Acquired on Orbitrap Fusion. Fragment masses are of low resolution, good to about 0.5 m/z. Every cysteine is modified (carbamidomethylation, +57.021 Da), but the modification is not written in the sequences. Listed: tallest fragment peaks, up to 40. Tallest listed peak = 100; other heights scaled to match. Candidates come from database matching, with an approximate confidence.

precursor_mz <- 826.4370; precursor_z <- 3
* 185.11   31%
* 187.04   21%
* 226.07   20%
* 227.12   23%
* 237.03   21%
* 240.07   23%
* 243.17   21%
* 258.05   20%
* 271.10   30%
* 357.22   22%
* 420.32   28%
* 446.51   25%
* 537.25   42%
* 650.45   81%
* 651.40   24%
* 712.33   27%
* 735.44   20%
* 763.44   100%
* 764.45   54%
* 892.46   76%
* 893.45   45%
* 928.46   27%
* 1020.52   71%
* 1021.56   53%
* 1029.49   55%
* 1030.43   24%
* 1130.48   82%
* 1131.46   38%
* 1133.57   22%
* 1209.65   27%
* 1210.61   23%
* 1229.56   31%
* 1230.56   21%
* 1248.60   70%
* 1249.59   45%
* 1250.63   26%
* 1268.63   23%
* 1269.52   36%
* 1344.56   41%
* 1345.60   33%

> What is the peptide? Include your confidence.
R[Label:13C(6)15N(4)]IQEIIEQLDVTTSEYEK[Label:13C(6)15N(2)]EK[Label:13C(6)15N(2)], probability 0.99

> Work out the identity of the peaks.
420.32 y3; 712.33 y5; 928.46 y7; 1029.49 y8; 1130.48 y9; 1229.56 y10; 1344.56 y11; 537.25 b4; 650.45 b5; 763.44 b6; 892.46 b7; 1020.52 b8; 1133.57 b9; 1248.60 b10; 735.44 a6; 651.40 b5 isotope; 764.45 b6 isotope; 893.45 b7 isotope; 1021.56 b8 isotope; 1030.43 y8 isotope; 1131.46 y9 isotope; 1230.56 y10 isotope; 1249.59 b10 isotope; 1345.60 y11 isotope